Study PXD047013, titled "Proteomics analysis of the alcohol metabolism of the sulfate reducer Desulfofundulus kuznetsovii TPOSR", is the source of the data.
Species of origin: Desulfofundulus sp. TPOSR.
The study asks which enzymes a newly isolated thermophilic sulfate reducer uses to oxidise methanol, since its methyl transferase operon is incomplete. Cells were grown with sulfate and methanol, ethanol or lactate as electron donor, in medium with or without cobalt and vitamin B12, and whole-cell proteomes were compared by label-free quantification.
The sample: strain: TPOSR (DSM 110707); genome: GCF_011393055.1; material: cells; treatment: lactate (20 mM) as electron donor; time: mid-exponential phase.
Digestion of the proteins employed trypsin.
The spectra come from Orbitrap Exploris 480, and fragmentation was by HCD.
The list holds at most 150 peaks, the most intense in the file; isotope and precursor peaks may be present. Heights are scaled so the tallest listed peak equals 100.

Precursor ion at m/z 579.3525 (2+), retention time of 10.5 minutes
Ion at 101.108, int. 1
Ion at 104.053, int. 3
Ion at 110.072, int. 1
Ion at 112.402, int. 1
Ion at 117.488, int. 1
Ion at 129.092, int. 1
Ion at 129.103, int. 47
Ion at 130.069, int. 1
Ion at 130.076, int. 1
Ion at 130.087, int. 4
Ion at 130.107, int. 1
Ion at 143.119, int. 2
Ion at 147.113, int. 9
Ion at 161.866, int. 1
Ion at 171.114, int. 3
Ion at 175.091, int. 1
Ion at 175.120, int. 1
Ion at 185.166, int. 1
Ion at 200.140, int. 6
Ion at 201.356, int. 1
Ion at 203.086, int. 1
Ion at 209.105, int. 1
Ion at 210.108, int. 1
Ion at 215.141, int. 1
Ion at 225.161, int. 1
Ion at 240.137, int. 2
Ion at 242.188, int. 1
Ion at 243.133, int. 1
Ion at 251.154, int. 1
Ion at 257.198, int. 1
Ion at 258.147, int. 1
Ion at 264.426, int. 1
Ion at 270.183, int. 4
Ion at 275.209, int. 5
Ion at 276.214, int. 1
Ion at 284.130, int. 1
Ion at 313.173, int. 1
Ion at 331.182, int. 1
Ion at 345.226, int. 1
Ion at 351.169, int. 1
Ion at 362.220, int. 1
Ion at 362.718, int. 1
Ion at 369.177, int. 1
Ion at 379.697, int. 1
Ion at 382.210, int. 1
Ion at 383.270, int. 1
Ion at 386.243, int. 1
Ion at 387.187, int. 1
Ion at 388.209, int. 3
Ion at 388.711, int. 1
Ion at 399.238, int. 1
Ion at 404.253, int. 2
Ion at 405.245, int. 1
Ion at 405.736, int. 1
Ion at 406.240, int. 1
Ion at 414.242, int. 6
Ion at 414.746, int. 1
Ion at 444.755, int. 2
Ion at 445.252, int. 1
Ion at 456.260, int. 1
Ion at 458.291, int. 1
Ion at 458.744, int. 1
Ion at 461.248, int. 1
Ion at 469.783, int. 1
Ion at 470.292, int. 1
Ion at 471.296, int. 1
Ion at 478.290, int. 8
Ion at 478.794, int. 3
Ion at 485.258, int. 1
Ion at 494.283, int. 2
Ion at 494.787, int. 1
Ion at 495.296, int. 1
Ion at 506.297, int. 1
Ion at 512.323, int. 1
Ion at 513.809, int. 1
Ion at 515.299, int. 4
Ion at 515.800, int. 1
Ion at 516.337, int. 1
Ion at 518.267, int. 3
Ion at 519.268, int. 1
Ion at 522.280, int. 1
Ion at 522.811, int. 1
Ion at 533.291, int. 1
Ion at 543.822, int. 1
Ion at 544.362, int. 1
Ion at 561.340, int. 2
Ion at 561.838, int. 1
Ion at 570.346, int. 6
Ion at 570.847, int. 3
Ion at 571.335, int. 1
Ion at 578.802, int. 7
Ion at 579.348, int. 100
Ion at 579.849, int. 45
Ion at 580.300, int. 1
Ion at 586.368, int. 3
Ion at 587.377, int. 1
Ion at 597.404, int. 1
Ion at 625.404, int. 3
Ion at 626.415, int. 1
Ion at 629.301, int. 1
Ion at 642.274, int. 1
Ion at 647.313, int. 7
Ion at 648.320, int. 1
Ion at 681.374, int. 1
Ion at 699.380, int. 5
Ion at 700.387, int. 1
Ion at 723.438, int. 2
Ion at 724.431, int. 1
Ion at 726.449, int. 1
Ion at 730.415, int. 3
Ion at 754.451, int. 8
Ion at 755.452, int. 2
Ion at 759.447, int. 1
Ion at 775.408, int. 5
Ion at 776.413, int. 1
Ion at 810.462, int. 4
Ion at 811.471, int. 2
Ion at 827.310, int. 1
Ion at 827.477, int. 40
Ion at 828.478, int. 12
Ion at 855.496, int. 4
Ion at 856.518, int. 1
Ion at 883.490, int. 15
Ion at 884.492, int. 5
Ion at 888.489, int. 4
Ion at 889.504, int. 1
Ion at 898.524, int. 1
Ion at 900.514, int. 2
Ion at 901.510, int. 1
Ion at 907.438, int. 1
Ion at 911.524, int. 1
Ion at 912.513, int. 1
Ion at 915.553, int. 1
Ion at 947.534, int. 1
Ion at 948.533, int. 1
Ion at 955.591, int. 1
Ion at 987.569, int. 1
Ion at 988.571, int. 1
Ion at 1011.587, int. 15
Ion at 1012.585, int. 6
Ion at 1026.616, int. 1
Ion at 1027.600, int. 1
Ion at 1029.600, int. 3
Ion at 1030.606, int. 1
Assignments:
  147.11 y1 +K
  275.21 y2 +K
  404.25 y3 +E
  533.29 y4 +E
  915.55 y7 +RLI
  458.29 y7^2+
  522.81 y8^2+ +E
  243.13 b2 +IE
  399.24 b3 +R
  512.32 b4 +L
  625.40 b5 +I
  754.45 b6 +E
  883.49 b7 +E
  1011.59 b8 +K
  506.30 b8^2+
  129.10 y1-H2O
  130.09 y1-NH3
  257.20 y2-H2O
  386.24 y3-H2O
  258.15 y4-H2O^2+
  898.52 y7-NH3
  1026.62 y8-H2O
  1027.60 y8-NH3
  513.81 y8-H2O^2+
  382.21 b3-NH3
  495.30 b4-NH3
  215.14 a2
  726.45 a6
  855.50 a7
  570.35 p-H2O^2+
  579.35 p^2+
  369.18 EEK-H2O internal
  387.19 EEK internal
  101.11 K immonium
  276.21 y2 iso1
  570.85 p-H2O^2+ iso1
  579.85 p^2+ iso1
  755.45 b6 iso1
  884.49 b7 iso1
  1012.59 b8 iso1
Assignment: IERLIEEKK (prob. 99%)
Mods: none; Elemental formula: C51H92N14O16; Precursor error: +7.7 ppm; Protein match: LL-diaminopimelate aminotransferase (dapL, A0A1M6BR64); Residues: 20-28; Order taken from the database: none